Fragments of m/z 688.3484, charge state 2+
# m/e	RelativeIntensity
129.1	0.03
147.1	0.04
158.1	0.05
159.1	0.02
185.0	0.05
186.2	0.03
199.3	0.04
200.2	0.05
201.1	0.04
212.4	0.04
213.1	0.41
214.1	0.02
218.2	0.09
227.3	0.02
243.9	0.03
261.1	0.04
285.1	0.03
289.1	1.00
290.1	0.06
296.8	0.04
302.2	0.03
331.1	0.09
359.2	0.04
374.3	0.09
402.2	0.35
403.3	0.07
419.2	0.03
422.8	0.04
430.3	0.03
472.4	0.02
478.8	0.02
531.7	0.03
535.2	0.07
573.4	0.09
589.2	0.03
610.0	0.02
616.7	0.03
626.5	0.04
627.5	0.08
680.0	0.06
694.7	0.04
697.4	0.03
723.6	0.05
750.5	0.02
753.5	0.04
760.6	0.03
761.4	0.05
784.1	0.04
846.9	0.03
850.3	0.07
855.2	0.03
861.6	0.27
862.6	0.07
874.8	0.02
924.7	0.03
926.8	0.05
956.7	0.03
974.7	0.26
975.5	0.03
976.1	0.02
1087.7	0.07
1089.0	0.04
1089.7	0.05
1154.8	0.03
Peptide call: [Carbamyl]-GGMILTNDEALAK, 85%; alternatively something else, 15%
Calculated mass: 1374.6813 Da | Backbone bonds with an ion: 7 of 12 | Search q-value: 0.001 | Protein's organism: Methylorubrum extorquens
Fragment annotation: y1-H2O (129.1); y1 (147.1); b2 (158.1); y2-H2O (200.2); y2 (218.2); a3 (261.1); b3 (289.1); y3 (331.1); a4 (374.3); b4 or y4 (402.2); y8 (861.6); y8 isotope (862.6); y9 (974.7); y9 isotope (975.5); y10 (1087.7)

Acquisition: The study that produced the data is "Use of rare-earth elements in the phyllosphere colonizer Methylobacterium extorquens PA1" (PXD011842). The biological source of the sample is Methylorubrum extorquens PA1. Sample details: strain: PA1; material: bacterial cells. Protein cleavage by trypsin. The fragmentation method was HCD, and the measurements were made on Orbitrap Fusion. Expect fragment mass errors of up to 0.5 m/z.